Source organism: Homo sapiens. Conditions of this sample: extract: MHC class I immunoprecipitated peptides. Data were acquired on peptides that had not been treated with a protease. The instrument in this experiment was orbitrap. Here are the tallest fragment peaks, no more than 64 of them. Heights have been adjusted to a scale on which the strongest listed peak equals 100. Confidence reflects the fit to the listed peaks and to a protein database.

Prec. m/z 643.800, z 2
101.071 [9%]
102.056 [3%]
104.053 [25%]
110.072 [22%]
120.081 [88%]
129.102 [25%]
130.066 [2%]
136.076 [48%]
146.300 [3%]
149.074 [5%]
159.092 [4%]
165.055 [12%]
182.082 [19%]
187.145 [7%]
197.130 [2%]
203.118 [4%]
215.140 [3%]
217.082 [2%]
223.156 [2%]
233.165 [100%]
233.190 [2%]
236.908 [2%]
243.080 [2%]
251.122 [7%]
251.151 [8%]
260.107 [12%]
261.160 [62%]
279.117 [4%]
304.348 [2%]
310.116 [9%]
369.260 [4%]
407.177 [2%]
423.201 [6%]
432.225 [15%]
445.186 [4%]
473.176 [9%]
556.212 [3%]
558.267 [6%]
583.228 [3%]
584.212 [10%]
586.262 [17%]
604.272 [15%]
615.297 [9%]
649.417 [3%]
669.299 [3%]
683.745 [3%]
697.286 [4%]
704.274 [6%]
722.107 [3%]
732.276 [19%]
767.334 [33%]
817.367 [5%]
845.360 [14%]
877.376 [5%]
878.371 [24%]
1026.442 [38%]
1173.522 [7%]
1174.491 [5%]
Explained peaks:
182.082 → y1
432.225 → y3
604.272 → y5
767.334 → y6
1026.442 → y8
261.160 → b2
586.262 → y5-H2O
877.376 → y7-H2O
878.371 → y7-NH3
233.165 → a2
223.156 → int HL-CO
251.122 → int FM-CO
251.151 → int HL
260.107 → int MQ
279.117 → int FM
310.116 → int GDH
407.177 → int FMQ
423.201 → int GDHL
473.176 → int YGDH
101.071 → immonium Q
104.053 → immonium M
110.072 → immonium H
120.081 → immonium F
136.076 → immonium Y
Possible identities:
1. IFMQYGDHLY: very strong, 99%
Mods: none
Elemental formula: C61H83N13O16S
Share of listed intensity explained: 75%
Cleavages seen: 5 of 9
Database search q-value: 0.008
Species: Homo sapiens
Measured neutral mass: 1285.585 Da
Order taken from the database: I1-F2, M3-Q4, G6-D7, H8-L9